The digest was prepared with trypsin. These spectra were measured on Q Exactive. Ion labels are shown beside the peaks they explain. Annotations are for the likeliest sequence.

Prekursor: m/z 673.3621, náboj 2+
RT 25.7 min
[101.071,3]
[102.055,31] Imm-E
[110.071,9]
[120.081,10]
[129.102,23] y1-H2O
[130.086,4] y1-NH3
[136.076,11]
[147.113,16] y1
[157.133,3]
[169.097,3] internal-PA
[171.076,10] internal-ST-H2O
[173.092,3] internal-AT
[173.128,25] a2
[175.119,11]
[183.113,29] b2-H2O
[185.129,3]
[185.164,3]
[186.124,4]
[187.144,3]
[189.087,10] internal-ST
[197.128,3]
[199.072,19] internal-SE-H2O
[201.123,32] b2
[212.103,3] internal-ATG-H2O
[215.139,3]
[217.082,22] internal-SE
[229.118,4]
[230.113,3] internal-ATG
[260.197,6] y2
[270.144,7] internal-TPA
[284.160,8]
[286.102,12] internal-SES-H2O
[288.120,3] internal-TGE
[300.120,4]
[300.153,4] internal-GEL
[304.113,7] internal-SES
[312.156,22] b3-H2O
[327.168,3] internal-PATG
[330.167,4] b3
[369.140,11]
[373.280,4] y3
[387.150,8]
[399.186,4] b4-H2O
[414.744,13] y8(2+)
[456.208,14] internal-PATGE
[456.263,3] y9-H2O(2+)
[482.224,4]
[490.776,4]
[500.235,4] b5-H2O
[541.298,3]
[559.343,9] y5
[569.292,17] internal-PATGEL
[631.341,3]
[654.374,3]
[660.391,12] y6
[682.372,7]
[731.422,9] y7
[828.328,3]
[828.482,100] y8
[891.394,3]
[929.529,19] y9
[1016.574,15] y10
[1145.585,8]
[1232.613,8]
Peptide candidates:
- LSESTPATGELLK: 99%
Formula: C58H100N14O22; Calculated monoisotopic mass: 1344.7137 Da; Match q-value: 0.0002